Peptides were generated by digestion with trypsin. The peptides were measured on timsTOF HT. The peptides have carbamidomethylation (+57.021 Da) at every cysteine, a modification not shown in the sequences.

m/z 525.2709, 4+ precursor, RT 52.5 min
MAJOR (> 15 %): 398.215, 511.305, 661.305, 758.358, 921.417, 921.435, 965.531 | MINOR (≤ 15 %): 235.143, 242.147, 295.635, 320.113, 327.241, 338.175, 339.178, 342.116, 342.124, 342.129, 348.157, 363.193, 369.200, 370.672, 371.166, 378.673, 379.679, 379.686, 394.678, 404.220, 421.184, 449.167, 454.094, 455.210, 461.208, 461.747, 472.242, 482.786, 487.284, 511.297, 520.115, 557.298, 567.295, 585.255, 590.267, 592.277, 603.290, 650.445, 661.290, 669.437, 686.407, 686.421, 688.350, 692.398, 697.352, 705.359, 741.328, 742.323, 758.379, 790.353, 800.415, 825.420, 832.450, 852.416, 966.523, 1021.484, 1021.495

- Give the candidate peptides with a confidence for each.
  FLHLPEDIIVYPAHDYR
Probability correct: 99%

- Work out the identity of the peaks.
  590.267 y4
295.635 y4²⁺
661.305 y5
758.358 y6
379.686 y6²⁺
921.417 y7
461.208 y7²⁺
567.295 y9²⁺
398.215 b3
511.305 b4
369.200 b6²⁺
852.416 b7
741.328 y6-NH3
370.672 y6-H2O²⁺
371.166 y6-NH3²⁺
342.129 int PED
421.184 int PAHD
455.210 int LPED

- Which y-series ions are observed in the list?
  y4, y5, y6, y7 and y9.